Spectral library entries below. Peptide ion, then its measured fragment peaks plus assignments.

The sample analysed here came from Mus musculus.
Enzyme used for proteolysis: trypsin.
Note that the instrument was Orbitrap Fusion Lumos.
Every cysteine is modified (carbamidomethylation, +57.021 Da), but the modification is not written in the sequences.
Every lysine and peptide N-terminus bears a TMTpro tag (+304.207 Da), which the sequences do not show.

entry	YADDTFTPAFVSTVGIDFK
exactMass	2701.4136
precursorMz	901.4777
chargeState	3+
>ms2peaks
{110.0710, 13};{120.0805, 61} imm. F;{136.0755, 11} imm. Y;{141.1019, 15} internal-PA-CO;{169.0969, 36} internal-PA
{175.1187, 17};{230.1698, 25};{270.1445, 10} internal-TPA;{305.2141, 19} intact tag;{316.1653, 33} internal-PAF
{323.2246, 11};{387.2389, 10};{388.2874, 9};{418.2990, 9};{426.7055, 8}
{451.3197, 58} y1;{468.2777, 14} b1;{500.2403, 10};{539.3144, 12} b2;{598.3879, 35} y2
{654.3420, 18} b3;{713.4156, 35} y3;{769.3683, 44} b4;{788.4573, 9};{852.4056, 28} b5-H2O
{862.4660, 8};{870.4153, 52} b5;{883.5201, 34} y5;{971.4789, 9};{982.5887, 8} y6
{989.4890, 13} a6;{1017.4841, 54} b6;{1074.5062, 12};{1083.5748, 9};{1090.5354, 10} a7
{1100.5206, 75} b7-H2O;{1118.5312, 100} b7;{1268.6107, 9} b9-H2O;{1286.6187, 16} b9;{1644.7991, 11}
Posterior probability: 99%

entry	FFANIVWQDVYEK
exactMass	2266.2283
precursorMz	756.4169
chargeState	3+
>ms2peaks
{120.0807, 10} imm. F;{136.0756, 8} imm. Y;{159.0916, 32} imm. W;{170.0600, 7};{175.1188, 4}
{204.1130, 3};{229.1005, 3};{230.1701, 11};{244.0926, 6} internal-QD;{286.1540, 4} internal-VW
{298.1186, 8};{305.2144, 13} intact tag;{315.1454, 5} internal-WQ;{386.1379, 5};{388.2879, 6}
{396.1190, 8};{413.1456, 10};{418.2985, 9};{424.2879, 3} a1;{430.1721, 10} internal-WQD
{451.3199, 43} y1;{452.2827, 18} b1;{546.3569, 5};{562.3519, 6} y2-H2O;{579.3781, 4}
{580.3624, 24} y2;{599.3513, 19} b2;{670.3885, 27} b3;{674.4152, 6};{694.4089, 3}
{707.4066, 6};{743.4255, 33} y3;{765.4462, 4};{784.4307, 100} b4;{869.5195, 11} a5
{897.5145, 55} b5;{957.5203, 10} y5;{996.5825, 38} b6;{1182.6622, 7} b7;{1682.9767, 6}
Posterior probability: 99%

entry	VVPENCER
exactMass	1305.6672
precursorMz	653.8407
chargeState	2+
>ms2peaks
{110.0711, 4};{158.0922, 5} y1-NH3;{175.1188, 23} y1;{184.1078, 7};{212.1029, 7}
{227.1025, 7};{230.1700, 19};{275.0808, 4};{304.1613, 4} y2;{305.2144, 18} intact tag
{341.1455, 12} internal-PEN;{362.2357, 13};{376.2878, 10} a1;{388.2879, 5};{404.2828, 22} b1
{447.1652, 4} y3-NH3;{451.3200, 13};{501.1755, 4} internal-PENC;{503.3514, 21} b2;{508.3410, 8}
{548.3727, 4};{561.2084, 8} y4-NH3;{564.4040, 5};{578.2352, 20} y4;{630.2189, 7} internal-PENCE
{676.4305, 5};{734.4537, 4};{744.2986, 7};{787.3043, 14} y6-NH3;{789.4359, 5}
{804.3305, 16} y6;{847.5027, 7};{903.3994, 6} y7;{944.5568, 10};{1077.5104, 4}
{1133.5258, 23};{1146.5372, 19};{1149.6429, 4};{1151.5551, 100};{1151.6665, 6}
Posterior probability: 99%

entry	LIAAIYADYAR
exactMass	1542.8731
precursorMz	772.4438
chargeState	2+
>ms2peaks
{110.0710, 19};{120.0805, 23};{136.0755, 32} imm. Y;{155.0813, 6};{158.0921, 11} y1-NH3
{159.0914, 15};{175.1187, 40} y1;{200.1028, 10};{212.1027, 23};{230.1699, 31}
{240.0975, 8};{281.1243, 12};{299.1347, 14};{305.2142, 34} intact tag;{323.2248, 12}
{352.1617, 8};{388.2879, 10};{390.3032, 17} a1;{409.2191, 42} y3;{418.2982, 45} b1
{419.2571, 9};{451.3197, 32};{531.3827, 8} b2;{532.3413, 11};{602.4207, 6} b3
{661.3834, 30};{662.3429, 70};{673.4562, 14} b4;{689.4142, 6};{732.4219, 9}
{747.4307, 6};{775.4263, 39};{786.5400, 10} b5;{803.4568, 12};{818.4685, 8}
{846.4628, 61};{874.4944, 8};{1013.5062, 8} y9;{1126.5861, 11} y10;{1386.7524, 100}
Posterior probability: 99%